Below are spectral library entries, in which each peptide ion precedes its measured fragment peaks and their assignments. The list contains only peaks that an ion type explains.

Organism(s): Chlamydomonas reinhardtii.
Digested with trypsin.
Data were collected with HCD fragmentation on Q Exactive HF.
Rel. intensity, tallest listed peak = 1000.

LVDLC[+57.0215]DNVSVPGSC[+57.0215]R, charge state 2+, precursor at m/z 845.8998
133.043 / 81 = imm(C(cam)), 175.119 / 159 = y1,
185.165 / 274 = a2, 201.124 / 81 = int. DL-CO,
213.160 / 175 = b2, 229.118 / 73 = int. DL,
276.065 / 61 = int. C[+57.0215]D, 328.187 / 447 = b3,
389.149 / 60 = int. DLC[+57.0215], 559.226 / 129 = y5-NH3,
576.256 / 1000 = y5, 675.318 / 97 = y6,
762.355 / 313 = y7, 861.422 / 84 = y8,
975.467 / 136 = y9, 1090.487 / 112 = y10,
1091.482 / 151 = y10 13C, 1250.516 / 92 = y11
Assignment confidence: high